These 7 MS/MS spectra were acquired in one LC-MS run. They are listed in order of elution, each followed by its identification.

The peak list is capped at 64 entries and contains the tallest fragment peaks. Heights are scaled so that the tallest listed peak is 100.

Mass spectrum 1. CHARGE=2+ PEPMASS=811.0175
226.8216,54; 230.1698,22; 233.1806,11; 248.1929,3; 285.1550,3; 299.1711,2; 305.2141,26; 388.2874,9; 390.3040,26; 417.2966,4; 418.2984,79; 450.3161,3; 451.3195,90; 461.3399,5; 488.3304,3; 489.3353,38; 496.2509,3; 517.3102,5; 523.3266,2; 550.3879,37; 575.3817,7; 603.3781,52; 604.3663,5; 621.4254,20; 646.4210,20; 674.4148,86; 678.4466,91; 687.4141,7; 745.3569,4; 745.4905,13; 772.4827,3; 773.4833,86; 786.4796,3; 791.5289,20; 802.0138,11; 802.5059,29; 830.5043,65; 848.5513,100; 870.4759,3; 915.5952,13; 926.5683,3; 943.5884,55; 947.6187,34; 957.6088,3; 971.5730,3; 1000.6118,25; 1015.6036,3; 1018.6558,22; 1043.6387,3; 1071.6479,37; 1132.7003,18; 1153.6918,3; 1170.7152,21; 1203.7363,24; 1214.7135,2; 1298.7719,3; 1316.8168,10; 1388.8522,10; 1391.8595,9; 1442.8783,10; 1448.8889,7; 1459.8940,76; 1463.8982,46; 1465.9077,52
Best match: (tmtpro)-LANAVGIGAVK(tmtpro) [0.99]
Modified residues: a TMTpro tag on the N-terminus and a TMTpro tag on K11 | Elemental formula: C61[13C]14H131N15[15N]4O19 | Precursor mass error: -0.9 ppm
Peak identities:
226.8216,54 <?>; 230.1698,22 <?>; 233.1806,11 <?>; 248.1929,3 <?>; 285.1550,3 <internal NAV>; 299.1711,2 <internal GIGA>; 305.2141,26 <whole tag>; 388.2874,9 <?>; 390.3040,26 <a1>; 417.2966,4 <?>; 418.2984,79 <b1>; 450.3161,3 <?>; 451.3195,90 <y1>; 461.3399,5 <a2>; 488.3304,3 <?>; 489.3353,38 <b2>; 496.2509,3 <?>; 517.3102,5 <?>; 523.3266,2 <?>; 550.3879,37 <y2>; 575.3817,7 <a3>; 603.3781,52 <b3>; 604.3663,5 <?>; 621.4254,20 <y3>; 646.4210,20 <a4>; 674.4148,86 <b4>; 678.4466,91 <y4>; 687.4141,7 <?>; 745.3569,4 <?>; 745.4905,13 <a5>; 772.4827,3 <?>; 773.4833,86 <b5>; 786.4796,3 <?>; 791.5289,20 <y5>; 802.0138,11 <precursor-H2O²⁺>; 802.5059,29 <precursor-NH3²⁺>; 830.5043,65 <b6>; 848.5513,100 <y6>; 870.4759,3 <?>; 915.5952,13 <a7>; 926.5683,3 <b7-NH3>; 943.5884,55 <b7>; 947.6187,34 <y7>; 957.6088,3 <?>; 971.5730,3 <?>; 1000.6118,25 <b8>; 1015.6036,3 <?>; 1018.6558,22 <y8>; 1043.6387,3 <?>; 1071.6479,37 <b9>; 1132.7003,18 <y9>; 1153.6918,3 <b10-NH3>; 1170.7152,21 <b10>; 1203.7363,24 <y10>; 1214.7135,2 <?>; 1298.7719,3 <?>; 1316.8168,10 <?>; 1388.8522,10 <?>; 1391.8595,9 <?>; 1442.8783,10 <?>; 1448.8889,7 <?>; 1459.8940,76 <?>; 1463.8982,46 <?>; 1465.9077,52 <?>

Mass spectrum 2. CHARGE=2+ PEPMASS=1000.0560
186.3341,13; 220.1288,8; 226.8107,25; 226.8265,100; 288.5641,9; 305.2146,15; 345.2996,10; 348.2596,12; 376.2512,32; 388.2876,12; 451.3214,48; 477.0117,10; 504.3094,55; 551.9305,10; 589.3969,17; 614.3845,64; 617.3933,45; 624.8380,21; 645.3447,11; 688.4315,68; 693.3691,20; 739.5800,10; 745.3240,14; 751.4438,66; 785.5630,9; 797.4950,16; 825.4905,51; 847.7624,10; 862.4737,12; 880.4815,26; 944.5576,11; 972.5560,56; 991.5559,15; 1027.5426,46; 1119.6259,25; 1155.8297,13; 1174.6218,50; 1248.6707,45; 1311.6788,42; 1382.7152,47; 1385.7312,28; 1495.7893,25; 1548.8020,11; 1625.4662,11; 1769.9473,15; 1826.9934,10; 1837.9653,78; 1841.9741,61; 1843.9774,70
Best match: (tmtpro)-AQIAHFFEHYK(tmtpro) [0.99]
Modified residues: a TMTpro tag on the N-terminus and a TMTpro tag on K11 | Elemental formula: C83[13C]14H141N19[15N]4O22 | Precursor mass error: +0.1 ppm
Peak identities:
186.3341,13 <?>; 220.1288,8 <?>; 226.8107,25 <?>; 226.8265,100 <?>; 288.5641,9 <?>; 305.2146,15 <whole tag>; 345.2996,10 <?>; 348.2596,12 <a1>; 376.2512,32 <b1>; 388.2876,12 <?>; 451.3214,48 <y1>; 477.0117,10 <?>; 504.3094,55 <b2>; 551.9305,10 <?>; 589.3969,17 <a3>; 614.3845,64 <y2>; 617.3933,45 <b3>; 624.8380,21 <b8²⁺>; 645.3447,11 <?>; 688.4315,68 <b4>; 693.3691,20 <b9²⁺>; 739.5800,10 <?>; 745.3240,14 <?>; 751.4438,66 <y3>; 785.5630,9 <?>; 797.4950,16 <a5>; 825.4905,51 <b5>; 847.7624,10 <?>; 862.4737,12 <y4-H2O>; 880.4815,26 <y4>; 944.5576,11 <a6>; 972.5560,56 <b6>; 991.5559,15 <?>; 1027.5426,46 <y5>; 1119.6259,25 <b7>; 1155.8297,13 <?>; 1174.6218,50 <y6>; 1248.6707,45 <b8>; 1311.6788,42 <y7>; 1382.7152,47 <y8>; 1385.7312,28 <b9>; 1495.7893,25 <y9>; 1548.8020,11 <b10>; 1625.4662,11 <?>; 1769.9473,15 <?>; 1826.9934,10 <?>; 1837.9653,78 <?>; 1841.9741,61 <?>; 1843.9774,70 <?>

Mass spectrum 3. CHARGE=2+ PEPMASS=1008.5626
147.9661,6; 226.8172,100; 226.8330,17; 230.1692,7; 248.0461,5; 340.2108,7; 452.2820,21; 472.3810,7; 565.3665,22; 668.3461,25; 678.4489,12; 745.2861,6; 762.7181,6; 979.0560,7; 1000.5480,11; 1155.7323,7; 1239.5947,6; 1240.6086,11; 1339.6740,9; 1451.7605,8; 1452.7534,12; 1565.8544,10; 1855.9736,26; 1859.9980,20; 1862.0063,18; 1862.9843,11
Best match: (tmtpro)-FLLVTQNIDNLHER [0.90]
Modified residues: a TMTpro tag on the N-terminus | Elemental formula: C84[13C]7H147N23[15N]2O26 | Precursor mass error: -0.9 ppm
Peak identities:
147.9661,6 <?>; 226.8172,100 <?>; 226.8330,17 <?>; 230.1692,7 <?>; 248.0461,5 <?>; 340.2108,7 <?>; 452.2820,21 <b1>; 472.3810,7 <?>; 565.3665,22 <b2>; 668.3461,25 <y5>; 678.4489,12 <b3>; 745.2861,6 <?>; 762.7181,6 <?>; 979.0560,7 <?>; 1000.5480,11 <?>; 1155.7323,7 <?>; 1239.5947,6 <y10>; 1240.6086,11 <?>; 1339.6740,9 <?>; 1451.7605,8 <y12>; 1452.7534,12 <y12 M+1>; 1565.8544,10 <?>; 1855.9736,26 <?>; 1859.9980,20 <?>; 1862.0063,18 <?>; 1862.9843,11 <?>

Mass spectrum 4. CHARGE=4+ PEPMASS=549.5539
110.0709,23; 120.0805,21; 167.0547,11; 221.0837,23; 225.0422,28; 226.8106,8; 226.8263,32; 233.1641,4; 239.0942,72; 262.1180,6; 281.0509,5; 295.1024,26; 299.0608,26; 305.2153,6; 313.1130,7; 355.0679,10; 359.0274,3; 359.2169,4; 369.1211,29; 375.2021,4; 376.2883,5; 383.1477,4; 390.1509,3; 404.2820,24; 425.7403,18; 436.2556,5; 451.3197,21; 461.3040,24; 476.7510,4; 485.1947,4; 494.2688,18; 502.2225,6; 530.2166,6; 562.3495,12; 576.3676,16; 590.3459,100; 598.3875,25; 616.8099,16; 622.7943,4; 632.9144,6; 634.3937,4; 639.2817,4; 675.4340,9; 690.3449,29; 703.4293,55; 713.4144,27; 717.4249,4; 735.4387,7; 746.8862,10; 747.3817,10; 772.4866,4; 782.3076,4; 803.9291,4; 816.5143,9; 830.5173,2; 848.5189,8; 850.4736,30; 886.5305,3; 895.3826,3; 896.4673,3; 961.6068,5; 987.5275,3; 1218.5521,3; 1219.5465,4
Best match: (tmtpro)-VGELLFNMHHDFK(tmtpro) [0.99]
Modified residues: a TMTpro tag on the N-terminus and a TMTpro tag on K13 | Elemental formula: C89[13C]14H157N21[15N]4O25S | Precursor mass error: +0.5 ppm
Peak identities:
110.0709,23 <immonium H>; 120.0805,21 <immonium F>; 167.0547,11 <?>; 221.0837,23 <?>; 225.0422,28 <?>; 226.8106,8 <?>; 226.8263,32 <?>; 233.1641,4 <?>; 239.0942,72 <?>; 262.1180,6 <internal FN>; 281.0509,5 <?>; 295.1024,26 <?>; 299.0608,26 <?>; 305.2153,6 <whole tag>; 313.1130,7 <?>; 355.0679,10 <?>; 359.0274,3 <?>; 359.2169,4 <?>; 369.1211,29 <?>; 375.2021,4 <internal LFN>; 376.2883,5 <a1>; 383.1477,4 <internal NMH>; 390.1509,3 <internal HHD>; 404.2820,24 <b1>; 425.7403,18 <y4²⁺>; 436.2556,5 <?>; 451.3197,21 <y1>; 461.3040,24 <b2>; 476.7510,4 <?>; 485.1947,4 <?>; 494.2688,18 <y5²⁺>; 502.2225,6 <?>; 530.2166,6 <internal FNMH>; 562.3495,12 <a3>; 576.3676,16 <?>; 590.3459,100 <b3>; 598.3875,25 <y2>; 616.8099,16 <y7²⁺>; 622.7943,4 <?>; 632.9144,6 <?>; 634.3937,4 <?>; 639.2817,4 <?>; 675.4340,9 <a4>; 690.3449,29 <y8²⁺>; 703.4293,55 <b4>; 713.4144,27 <y3>; 717.4249,4 <?>; 735.4387,7 <?>; 746.8862,10 <y9²⁺>; 747.3817,10 <y9²⁺ M+1>; 772.4866,4 <?>; 782.3076,4 <?>; 803.9291,4 <?>; 816.5143,9 <b5>; 830.5173,2 <?>; 848.5189,8 <?>; 850.4736,30 <y4>; 886.5305,3 <?>; 895.3826,3 <?>; 896.4673,3 <y12²⁺>; 961.6068,5 <?>; 987.5275,3 <y5>; 1218.5521,3 <?>; 1219.5465,4 <?>

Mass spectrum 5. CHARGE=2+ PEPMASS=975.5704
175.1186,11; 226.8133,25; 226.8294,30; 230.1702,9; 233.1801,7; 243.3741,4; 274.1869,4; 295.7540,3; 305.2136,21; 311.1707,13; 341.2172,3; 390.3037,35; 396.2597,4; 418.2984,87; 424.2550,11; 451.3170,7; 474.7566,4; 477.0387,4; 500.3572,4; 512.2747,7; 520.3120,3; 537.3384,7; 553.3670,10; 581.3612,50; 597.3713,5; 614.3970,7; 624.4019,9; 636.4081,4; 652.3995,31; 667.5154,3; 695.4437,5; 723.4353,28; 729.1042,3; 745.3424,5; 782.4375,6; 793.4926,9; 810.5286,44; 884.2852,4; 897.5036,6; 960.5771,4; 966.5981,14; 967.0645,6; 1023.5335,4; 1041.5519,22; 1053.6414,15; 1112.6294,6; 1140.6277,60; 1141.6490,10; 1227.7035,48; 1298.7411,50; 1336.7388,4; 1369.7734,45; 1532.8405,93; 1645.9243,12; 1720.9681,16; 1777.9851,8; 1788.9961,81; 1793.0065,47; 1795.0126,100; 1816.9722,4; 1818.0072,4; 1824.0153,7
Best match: (tmtpro)-LYAASSSGVPVNLLVR [0.99]
Modified residues: a TMTpro tag on the N-terminus | Elemental formula: C82[13C]7H149N21[15N]2O25 | Precursor mass error: -0.4 ppm
Peak identities:
175.1186,11 <y1>; 226.8133,25 <?>; 226.8294,30 <?>; 230.1702,9 <?>; 233.1801,7 <?>; 243.3741,4 <?>; 274.1869,4 <y2>; 295.7540,3 <?>; 305.2136,21 <whole tag>; 311.1707,13 <internal PVN>; 341.2172,3 <internal NLL>; 390.3037,35 <a1>; 396.2597,4 <?>; 418.2984,87 <b1>; 424.2550,11 <internal PVNL>; 451.3170,7 <?>; 474.7566,4 <?>; 477.0387,4 <?>; 500.3572,4 <y4>; 512.2747,7 <?>; 520.3120,3 <?>; 537.3384,7 <internal PVNLL>; 553.3670,10 <a2>; 581.3612,50 <b2>; 597.3713,5 <y5-NH3>; 614.3970,7 <y5>; 624.4019,9 <a3>; 636.4081,4 <internal PVNLLV>; 652.3995,31 <b3>; 667.5154,3 <?>; 695.4437,5 <a4>; 723.4353,28 <b4>; 729.1042,3 <?>; 745.3424,5 <?>; 782.4375,6 <?>; 793.4926,9 <y7-NH3>; 810.5286,44 <?>; 884.2852,4 <?>; 897.5036,6 <b6>; 960.5771,4 <?>; 966.5981,14 <?>; 967.0645,6 <precursor-NH3²⁺>; 1023.5335,4 <b8-H2O>; 1041.5519,22 <b8>; 1053.6414,15 <y10>; 1112.6294,6 <a9>; 1140.6277,60 <b9>; 1141.6490,10 <?>; 1227.7035,48 <y12>; 1298.7411,50 <y13>; 1336.7388,4 <b11>; 1369.7734,45 <y14>; 1532.8405,93 <y15>; 1645.9243,12 <?>; 1720.9681,16 <?>; 1777.9851,8 <?>; 1788.9961,81 <?>; 1793.0065,47 <?>; 1795.0126,100 <?>; 1816.9722,4 <?>; 1818.0072,4 <?>; 1824.0153,7 <?>

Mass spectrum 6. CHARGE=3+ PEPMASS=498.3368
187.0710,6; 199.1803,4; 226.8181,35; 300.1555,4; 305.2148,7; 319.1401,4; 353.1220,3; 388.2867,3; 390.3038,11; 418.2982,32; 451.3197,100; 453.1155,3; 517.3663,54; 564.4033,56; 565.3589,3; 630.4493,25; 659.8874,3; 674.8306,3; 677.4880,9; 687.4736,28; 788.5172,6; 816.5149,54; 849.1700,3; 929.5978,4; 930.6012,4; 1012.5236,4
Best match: (tmtpro)-IVIGELLK(tmtpro) [0.99]
Modified residues: a TMTpro tag on the N-terminus and a TMTpro tag on K8 | Elemental formula: C58[13C]14H127N11[15N]4O17 | Precursor mass error: +0.0 ppm
Peak identities:
187.0710,6 <internal GE>; 199.1803,4 <?>; 226.8181,35 <?>; 300.1555,4 <internal IGE>; 305.2148,7 <whole tag>; 319.1401,4 <?>; 353.1220,3 <?>; 388.2867,3 <?>; 390.3038,11 <a1>; 418.2982,32 <b1>; 451.3197,100 <y1>; 453.1155,3 <?>; 517.3663,54 <b2>; 564.4033,56 <y2>; 565.3589,3 <?>; 630.4493,25 <b3>; 659.8874,3 <?>; 674.8306,3 <?>; 677.4880,9 <y3>; 687.4736,28 <b4>; 788.5172,6 <y4-H2O>; 816.5149,54 <b5>; 849.1700,3 <?>; 929.5978,4 <b6>; 930.6012,4 <b6 M+1>; 1012.5236,4 <?>

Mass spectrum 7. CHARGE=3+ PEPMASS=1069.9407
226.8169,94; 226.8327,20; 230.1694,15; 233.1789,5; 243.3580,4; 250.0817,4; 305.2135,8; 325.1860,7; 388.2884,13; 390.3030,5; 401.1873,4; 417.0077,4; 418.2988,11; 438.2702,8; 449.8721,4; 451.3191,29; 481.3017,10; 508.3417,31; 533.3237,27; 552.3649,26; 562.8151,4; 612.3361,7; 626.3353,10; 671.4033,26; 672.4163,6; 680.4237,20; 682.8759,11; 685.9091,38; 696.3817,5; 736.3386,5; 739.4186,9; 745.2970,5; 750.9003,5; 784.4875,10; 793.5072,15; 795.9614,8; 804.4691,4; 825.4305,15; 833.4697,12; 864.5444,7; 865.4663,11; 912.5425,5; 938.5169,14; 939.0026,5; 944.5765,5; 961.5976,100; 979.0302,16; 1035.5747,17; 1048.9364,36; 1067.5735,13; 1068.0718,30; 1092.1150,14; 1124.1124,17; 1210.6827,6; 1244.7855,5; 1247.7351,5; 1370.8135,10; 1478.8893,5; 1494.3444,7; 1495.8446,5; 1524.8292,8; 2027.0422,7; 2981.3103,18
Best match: (tmtpro)-LDYELK(tmtpro)PM(ox)DFSGIIPALQTK(tmtpro) [0.99]
Modified residues: a TMTpro tag on the N-terminus, a TMTpro tag on K6, oxidation on M8 and a TMTpro tag on K20 | Elemental formula: C129[13C]21H242N26[15N]6O41S | Precursor mass error: -2.5 ppm
Peak identities:
226.8169,94 <?>; 226.8327,20 <?>; 230.1694,15 <?>; 233.1789,5 <?>; 243.3580,4 <?>; 250.0817,4 <?>; 305.2135,8 <whole tag>; 325.1860,7 <?>; 388.2884,13 <?>; 390.3030,5 <a1>; 401.1873,4 <?>; 417.0077,4 <?>; 418.2988,11 <b1>; 438.2702,8 <?>; 449.8721,4 <?>; 451.3191,29 <y1>; 481.3017,10 <y6²⁺>; 508.3417,31 <?>; 533.3237,27 <b2>; 552.3649,26 <y2>; 562.8151,4 <?>; 612.3361,7 <?>; 626.3353,10 <?>; 671.4033,26 <?>; 672.4163,6 <?>; 680.4237,20 <y3>; 682.8759,11 <?>; 685.9091,38 <b6²⁺>; 696.3817,5 <b3>; 736.3386,5 <?>; 739.4186,9 <?>; 745.2970,5 <?>; 750.9003,5 <?>; 784.4875,10 <?>; 793.5072,15 <y4>; 795.9614,8 <?>; 804.4691,4 <?>; 825.4305,15 <b4>; 833.4697,12 <?>; 864.5444,7 <y5>; 865.4663,11 <b9²⁺>; 912.5425,5 <?>; 938.5169,14 <b5>; 939.0026,5 <b10²⁺>; 944.5765,5 <y6-NH3>; 961.5976,100 <y6>; 979.0302,16 <?>; 1035.5747,17 <?>; 1048.9364,36 <?>; 1067.5735,13 <b13²⁺>; 1068.0718,30 <b13²⁺ M+1>; 1092.1150,14 <?>; 1124.1124,17 <b14²⁺>; 1210.6827,6 <?>; 1244.7855,5 <y9>; 1247.7351,5 <?>; 1370.8135,10 <b6>; 1478.8893,5 <y11>; 1494.3444,7 <?>; 1495.8446,5 <?>; 1524.8292,8 <?>; 2027.0422,7 <?>; 2981.3103,18 <?>

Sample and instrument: enzyme=trypsin. Instrument of acquisition: Orbitrap Fusion Lumos.